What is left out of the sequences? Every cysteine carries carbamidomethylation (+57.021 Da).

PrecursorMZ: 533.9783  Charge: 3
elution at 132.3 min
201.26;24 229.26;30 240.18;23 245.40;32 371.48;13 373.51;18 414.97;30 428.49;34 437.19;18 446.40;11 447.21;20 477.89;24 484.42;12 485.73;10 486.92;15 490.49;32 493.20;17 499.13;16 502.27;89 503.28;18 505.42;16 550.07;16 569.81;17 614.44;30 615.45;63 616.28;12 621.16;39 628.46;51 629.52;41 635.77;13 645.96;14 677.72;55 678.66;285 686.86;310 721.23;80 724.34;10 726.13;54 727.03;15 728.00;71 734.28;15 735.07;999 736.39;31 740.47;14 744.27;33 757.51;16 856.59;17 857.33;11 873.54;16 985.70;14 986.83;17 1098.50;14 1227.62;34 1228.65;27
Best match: DITKAVVEELEKIL, probability 0.99
PTMs: none | Theoretical neutral mass: 1598.9131 Da | Intensity explained: 71% | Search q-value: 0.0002 | From protein: 3-isopropylmalate dehydrogenase (leu1, P18869) | Taxon: Schizosaccharomyces pombe | Stretches of unproven order: D1-I2, T3-V6, V7-E9
What each peak is: {"735.07": "b13++", "686.86": "y12++", "678.66": "b12++", "502.27": "y4", "615.45": "y5", "726.13": "b13-H2O++", "628.46": "b6", "1227.62": "b11", "245.40": "y2", "614.44": "b11++", "229.26": "b2", "1228.65": "b11 isotope", "201.26": "a2", "477.89": "y8-H2O++", "503.28": "y4 isotope", "616.28": "y5 isotope"}

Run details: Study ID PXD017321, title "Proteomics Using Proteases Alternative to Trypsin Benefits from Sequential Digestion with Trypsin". The origin of the sample is Schizosaccharomyces pombe OY26. Conditions of this sample: strain: oy26; material: whole cell lysate; extract: in-gel digest with AspN. Protein cleavage by Asp-N. The fragmentation method was CID, and the measurements were made on LTQ Orbitrap Elite. Fragment tolerance: 0.5 m/z.